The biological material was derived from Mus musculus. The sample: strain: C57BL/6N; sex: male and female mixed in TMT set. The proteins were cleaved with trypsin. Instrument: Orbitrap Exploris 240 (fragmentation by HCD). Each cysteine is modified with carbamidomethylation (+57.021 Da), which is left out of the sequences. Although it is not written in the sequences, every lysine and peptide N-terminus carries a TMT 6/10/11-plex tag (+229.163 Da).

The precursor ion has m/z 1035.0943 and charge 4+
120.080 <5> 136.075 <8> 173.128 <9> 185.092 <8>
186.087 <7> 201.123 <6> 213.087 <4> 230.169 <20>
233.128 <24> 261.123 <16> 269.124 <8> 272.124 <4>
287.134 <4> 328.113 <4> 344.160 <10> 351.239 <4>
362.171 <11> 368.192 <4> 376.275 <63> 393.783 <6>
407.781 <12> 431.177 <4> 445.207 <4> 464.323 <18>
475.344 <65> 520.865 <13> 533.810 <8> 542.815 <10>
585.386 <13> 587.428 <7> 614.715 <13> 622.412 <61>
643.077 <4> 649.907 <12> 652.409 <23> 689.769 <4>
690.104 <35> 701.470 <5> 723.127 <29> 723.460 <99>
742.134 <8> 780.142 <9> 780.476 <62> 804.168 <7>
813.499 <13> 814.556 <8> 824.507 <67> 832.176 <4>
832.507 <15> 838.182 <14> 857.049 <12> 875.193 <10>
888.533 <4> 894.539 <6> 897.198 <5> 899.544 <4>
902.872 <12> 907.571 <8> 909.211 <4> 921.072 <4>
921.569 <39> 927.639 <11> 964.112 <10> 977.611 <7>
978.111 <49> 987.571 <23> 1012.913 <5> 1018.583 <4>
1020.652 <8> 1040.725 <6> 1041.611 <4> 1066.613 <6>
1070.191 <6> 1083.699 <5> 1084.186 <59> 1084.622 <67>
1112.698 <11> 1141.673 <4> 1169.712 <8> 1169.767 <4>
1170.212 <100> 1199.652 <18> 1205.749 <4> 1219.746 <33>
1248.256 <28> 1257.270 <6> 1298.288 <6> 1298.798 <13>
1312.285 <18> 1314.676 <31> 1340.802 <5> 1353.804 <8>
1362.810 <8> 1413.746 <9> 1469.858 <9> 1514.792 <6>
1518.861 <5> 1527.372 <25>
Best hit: KNIILEEGKEILVGDVGQTVDDPYTTFVK - confident
Molecular formula: C177[13C]16H314N38[15N]4O56
Theoretical neutral mass: 4136.3432 Da
Matched intensity: 89%
Cleavages seen: 27 of 28
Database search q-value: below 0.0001
Taxon: Mus musculus
Observed mass: 4136.348 Da
Order not shown by the fragments: G8-K9
What each peak is:
b15 2+: 1170.212
y4: 723.460
y7: 1084.622
y5: 824.507
y2: 475.344
y1: 376.275
b15 3+: 780.476
y3: 622.412
b13 2+: 1084.186
b11 2+: 978.111
b10 2+: 921.569
b12 3+: 690.104
b16 2+: 1219.746
y9: 1314.676
b13 3+: 723.127
b17 2+: 1248.256
b22 2+: 1527.372
int PY-CO: 233.128
y6: 987.571
b11 3+: 652.409
cleaved tag: 230.169
y8: 1199.652
b18 2+: 1312.285
b4 2+: 464.323
int PY: 261.123
b17 3+: 832.507
b16 3+: 813.499
b10 3+: 614.715
b7: 1298.798
b5 2+: 520.865
b6 2+: 585.386
b9 2+: 857.049
b7 2+: 649.907
b3 2+: 407.781
b14 2+: 1112.698
int PYT: 362.171
b4: 927.639
b18 3+: 875.193
y7 2+: 542.815
int PYT-H2O: 344.160
y10: 1413.746
int TV-CO: 173.128
b21 2+: 1469.858
b19-H2O 2+: 1353.804
b14 3+: 742.134
y7-H2O 2+: 533.810
b19 2+: 1362.810
int DP-CO: 185.092
immonium Y: 136.075
int GQT-H2O: 269.124
b3: 814.556
b1: 587.428
int GQ: 186.087
int TV: 201.123
y11: 1514.792
b5: 1040.725
y7-H2O: 1066.613
immonium F: 120.080
b22-NH3 2+: 1518.861
b2: 701.470
b6: 1169.767
int DP: 213.087
int VGD: 272.124
b22 3+: 1018.583
int GQT: 287.134
b2 2+: 351.239
int DDP: 328.113
int TVDD: 431.177